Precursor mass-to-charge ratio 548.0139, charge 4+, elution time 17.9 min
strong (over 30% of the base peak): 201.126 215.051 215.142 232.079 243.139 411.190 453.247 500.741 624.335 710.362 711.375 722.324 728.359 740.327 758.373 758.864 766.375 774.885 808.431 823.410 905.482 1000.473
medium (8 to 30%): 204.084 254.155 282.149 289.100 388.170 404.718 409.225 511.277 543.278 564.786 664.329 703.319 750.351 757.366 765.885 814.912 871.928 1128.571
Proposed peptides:
#1 AC(+57.02)SGANIC(+57.02)QVKPNDQHFSR (strong, 90%)
Molecular formula: C89H141N31O30S2; Theoretical neutral mass: 2187.9902 Da; Intensity explained: 27%; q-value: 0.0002; Order not fixed by the main ion series: A1-C2, S3-A5, C8-V10, P12-H16, F17-R19
Assignments:
a2 204.084
b2 232.079
internal NIC(+57.02) 388.170
y3 409.225
y8 2+ 500.741
y9 2+ 564.786
y12 2+ 758.373
y13 2+ 814.912
y14 2+ 871.928
y8 1000.473
y9 1128.571

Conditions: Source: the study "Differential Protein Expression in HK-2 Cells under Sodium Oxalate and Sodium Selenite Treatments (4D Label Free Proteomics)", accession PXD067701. Origin (species): Homo sapiens. Sample details: strain: HK-2; material: cells; treatment: sodium oxalate. The proteins were cleaved with trypsin. Fragmentation by HCD; spectra measured on Q Exactive.